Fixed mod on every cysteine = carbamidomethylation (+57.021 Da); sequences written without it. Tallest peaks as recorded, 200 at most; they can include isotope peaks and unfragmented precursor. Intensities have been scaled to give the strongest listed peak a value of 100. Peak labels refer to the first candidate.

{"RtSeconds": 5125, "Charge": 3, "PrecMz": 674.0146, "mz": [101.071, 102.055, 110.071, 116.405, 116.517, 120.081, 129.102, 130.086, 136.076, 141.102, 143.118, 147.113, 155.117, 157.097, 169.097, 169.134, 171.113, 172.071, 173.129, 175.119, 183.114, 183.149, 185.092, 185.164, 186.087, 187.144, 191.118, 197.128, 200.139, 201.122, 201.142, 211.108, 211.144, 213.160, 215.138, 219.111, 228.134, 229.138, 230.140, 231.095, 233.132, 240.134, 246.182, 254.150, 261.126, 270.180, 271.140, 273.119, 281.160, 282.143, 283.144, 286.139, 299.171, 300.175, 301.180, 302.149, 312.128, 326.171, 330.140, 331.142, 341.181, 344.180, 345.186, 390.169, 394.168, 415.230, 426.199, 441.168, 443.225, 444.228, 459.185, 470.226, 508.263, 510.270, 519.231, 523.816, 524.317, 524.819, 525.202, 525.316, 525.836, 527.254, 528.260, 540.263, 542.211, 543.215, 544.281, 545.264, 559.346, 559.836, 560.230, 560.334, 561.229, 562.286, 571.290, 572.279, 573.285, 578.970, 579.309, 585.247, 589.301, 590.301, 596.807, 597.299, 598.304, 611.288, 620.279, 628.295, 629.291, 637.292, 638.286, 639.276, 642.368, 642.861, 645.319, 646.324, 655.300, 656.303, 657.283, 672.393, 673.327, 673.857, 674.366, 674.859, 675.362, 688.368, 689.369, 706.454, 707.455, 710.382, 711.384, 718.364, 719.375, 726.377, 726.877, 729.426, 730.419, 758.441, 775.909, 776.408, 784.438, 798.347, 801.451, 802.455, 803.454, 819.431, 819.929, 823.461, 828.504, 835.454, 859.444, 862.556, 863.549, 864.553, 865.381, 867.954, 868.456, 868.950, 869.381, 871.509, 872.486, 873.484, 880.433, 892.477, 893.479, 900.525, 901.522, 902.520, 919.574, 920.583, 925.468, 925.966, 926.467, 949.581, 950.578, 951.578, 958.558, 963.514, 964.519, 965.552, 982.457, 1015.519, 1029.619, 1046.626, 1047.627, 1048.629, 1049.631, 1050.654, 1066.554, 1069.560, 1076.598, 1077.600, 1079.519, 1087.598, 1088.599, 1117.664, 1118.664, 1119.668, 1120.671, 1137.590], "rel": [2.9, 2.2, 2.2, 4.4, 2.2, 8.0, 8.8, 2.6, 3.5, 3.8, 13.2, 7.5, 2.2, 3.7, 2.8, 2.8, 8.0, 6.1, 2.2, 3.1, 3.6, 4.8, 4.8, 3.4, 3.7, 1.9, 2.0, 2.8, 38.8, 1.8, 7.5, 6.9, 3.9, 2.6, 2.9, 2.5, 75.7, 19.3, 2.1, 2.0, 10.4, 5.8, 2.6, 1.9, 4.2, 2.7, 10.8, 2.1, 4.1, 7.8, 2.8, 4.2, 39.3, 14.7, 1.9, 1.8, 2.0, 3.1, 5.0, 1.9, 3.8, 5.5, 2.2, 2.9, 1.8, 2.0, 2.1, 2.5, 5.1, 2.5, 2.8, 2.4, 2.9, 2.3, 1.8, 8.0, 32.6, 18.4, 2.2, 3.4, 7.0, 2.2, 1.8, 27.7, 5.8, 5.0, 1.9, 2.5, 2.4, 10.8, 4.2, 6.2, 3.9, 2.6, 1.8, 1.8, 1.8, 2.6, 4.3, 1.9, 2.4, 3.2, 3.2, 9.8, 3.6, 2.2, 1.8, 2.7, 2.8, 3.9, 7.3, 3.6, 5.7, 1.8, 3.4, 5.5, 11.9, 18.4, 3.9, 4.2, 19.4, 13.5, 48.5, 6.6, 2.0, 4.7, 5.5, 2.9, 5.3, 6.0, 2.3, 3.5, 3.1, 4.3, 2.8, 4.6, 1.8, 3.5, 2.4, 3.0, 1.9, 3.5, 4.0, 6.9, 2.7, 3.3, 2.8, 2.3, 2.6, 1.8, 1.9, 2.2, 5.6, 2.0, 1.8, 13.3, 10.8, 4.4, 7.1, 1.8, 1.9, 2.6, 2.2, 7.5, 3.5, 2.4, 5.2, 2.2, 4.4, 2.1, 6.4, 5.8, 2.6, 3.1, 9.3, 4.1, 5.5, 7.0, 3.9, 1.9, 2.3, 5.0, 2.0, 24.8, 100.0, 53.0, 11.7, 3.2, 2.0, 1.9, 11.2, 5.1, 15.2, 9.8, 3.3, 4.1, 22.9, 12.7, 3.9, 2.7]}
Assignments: y1 +R (175.12) | y4 +TYA (510.27) | y5 +S (597.30) | y6 +I (710.38) | y7 +L (823.46) | y9 +NE (1066.55) | y10 +A (1137.59) | y13^2+ +ADK (726.38) | y14^2+ +V (775.91) | y15^2+ +S (819.43) | y16^2+ +P (867.95) | y16^3+ (578.97) | y17^2+ +D (925.47) | b2 +AV (171.11) | b3 +D (286.14) | b5 +PS (470.23) | y16-NH3^2+ (859.44) | a2 (143.12) | Imm-E (102.06) | Imm-Y (136.08) | y16^3+ isotope (579.31) | y5 isotope (598.30) | y6 isotope (711.38) | y13^2+ isotope (726.88) | y14^2+ isotope (776.41) | y15^2+ isotope (819.93) | y16^2+ isotope (868.46) | y16^2+ 2nd isotope (868.95) | y17^2+ isotope (925.97) | y17^2+ 2nd isotope (926.47)
Sequences that fit:
- AVDPSVADKANELISTYAR - good, 90%
PTMs: none
Elemental formula: C87H142N24O31
Backbone bonds with an ion: 12 of 18
Further peaks fit a co-eluting peptide: NLAPSGVTFVIVK (2+), giving y1 (147.11) | b2 (228.13) | y2 (246.18) | b3 (299.17) | y6 (706.45) | y10 (1046.63) | y11 (1117.66)

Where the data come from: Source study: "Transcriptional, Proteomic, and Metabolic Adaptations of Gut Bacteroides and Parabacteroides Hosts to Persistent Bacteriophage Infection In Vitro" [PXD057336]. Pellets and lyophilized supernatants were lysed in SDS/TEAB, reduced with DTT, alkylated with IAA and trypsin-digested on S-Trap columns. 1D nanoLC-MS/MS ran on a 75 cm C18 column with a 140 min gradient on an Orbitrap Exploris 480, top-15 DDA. The proteins had been digested by trypsin. The measurements used Orbitrap Exploris 480 as the mass spectrometer and HCD for fragmentation.